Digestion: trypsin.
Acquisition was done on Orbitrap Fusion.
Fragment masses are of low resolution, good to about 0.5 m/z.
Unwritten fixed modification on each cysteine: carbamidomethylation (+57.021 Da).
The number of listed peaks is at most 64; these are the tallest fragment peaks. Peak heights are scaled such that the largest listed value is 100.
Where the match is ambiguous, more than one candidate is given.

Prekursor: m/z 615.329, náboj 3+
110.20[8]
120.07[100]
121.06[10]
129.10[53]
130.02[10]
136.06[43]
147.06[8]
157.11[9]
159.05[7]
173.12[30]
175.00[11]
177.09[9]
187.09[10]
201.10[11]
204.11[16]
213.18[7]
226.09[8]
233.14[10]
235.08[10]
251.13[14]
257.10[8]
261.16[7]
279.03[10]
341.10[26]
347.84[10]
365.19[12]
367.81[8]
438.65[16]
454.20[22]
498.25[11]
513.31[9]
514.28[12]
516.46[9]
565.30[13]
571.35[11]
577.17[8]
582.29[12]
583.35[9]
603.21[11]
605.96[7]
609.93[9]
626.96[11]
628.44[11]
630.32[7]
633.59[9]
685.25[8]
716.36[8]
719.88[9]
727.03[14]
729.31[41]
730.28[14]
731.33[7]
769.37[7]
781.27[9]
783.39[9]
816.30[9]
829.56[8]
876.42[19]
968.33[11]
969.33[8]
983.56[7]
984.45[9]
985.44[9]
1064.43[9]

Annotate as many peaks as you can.
110.20 (Imm-H), 120.07 (Imm-F), 129.10 (y1-H2O), 136.06 (Imm-Y), 147.06 (y1), 187.09 (y2-NH3), 204.11 (y2), 251.13 (a2), 279.03 (b2), 341.10 (y3), 365.19 (y6++), 438.65 (y7++), 454.20 (y4), 582.29 (y5), 727.03 (y12++), 729.31 (y6), 730.28 (y6 isotope), 783.39 (y13++), 876.42 (y7), 968.33 (b8), 969.33 (b8 isotope), 1064.43 (y9)

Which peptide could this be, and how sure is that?
YDIKIFSTFFQLHGK
Confidence: confident, 99%

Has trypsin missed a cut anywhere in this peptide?
Cleavage did not occur after K4; the total is 1.

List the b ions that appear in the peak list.
b2 and b8.

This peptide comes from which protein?
FACT complex subunit Ssrp1 (Ssrp, Q05344, Drosophila melanogaster), residues 214 to 228.